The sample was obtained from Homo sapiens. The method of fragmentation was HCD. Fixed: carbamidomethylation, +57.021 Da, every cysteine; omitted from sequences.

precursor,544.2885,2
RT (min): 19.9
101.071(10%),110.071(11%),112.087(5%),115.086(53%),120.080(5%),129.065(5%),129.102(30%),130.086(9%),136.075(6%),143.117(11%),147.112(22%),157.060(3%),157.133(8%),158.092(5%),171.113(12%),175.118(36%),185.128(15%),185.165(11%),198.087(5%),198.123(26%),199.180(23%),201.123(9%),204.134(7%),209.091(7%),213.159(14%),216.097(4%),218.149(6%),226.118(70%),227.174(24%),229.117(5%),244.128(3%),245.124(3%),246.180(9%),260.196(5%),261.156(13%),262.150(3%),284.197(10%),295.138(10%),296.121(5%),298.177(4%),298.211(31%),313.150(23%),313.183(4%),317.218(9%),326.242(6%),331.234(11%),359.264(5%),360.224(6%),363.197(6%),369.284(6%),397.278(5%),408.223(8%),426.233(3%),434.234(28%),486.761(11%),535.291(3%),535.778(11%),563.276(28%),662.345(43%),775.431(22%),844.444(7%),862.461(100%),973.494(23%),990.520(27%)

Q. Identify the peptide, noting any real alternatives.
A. PQSIVEATSR
Conf.: 99%
Competing matches: none in contention

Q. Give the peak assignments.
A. 175.118 is y1, 262.150 is y2, 363.197 is y3, 434.234 is y4, 563.276 is y5, 662.345 is y6, 775.431 is y7, 862.461 is y8, 990.520 is y9, 226.118 is b2, 313.150 is b3, 426.233 is b4, 158.092 is y1-NH3, 245.124 is y2-NH3, 844.444 is y8-H2O, 973.494 is y9-NH3, 486.761 is y9-H2O^2, 209.091 is b2-NH3, 295.138 is b3-H2O, 296.121 is b3-NH3, 408.223 is b4-H2O, 198.123 is a2, 535.778 is p-NH3^2, 185.165 is int IV-CO, 198.087 is int QS-H2O, 201.123 is int SI, 213.159 is int IV, 216.097 is int QS, 229.117 is int VE, 101.071 is imm Q, 112.087 is imm R-NH3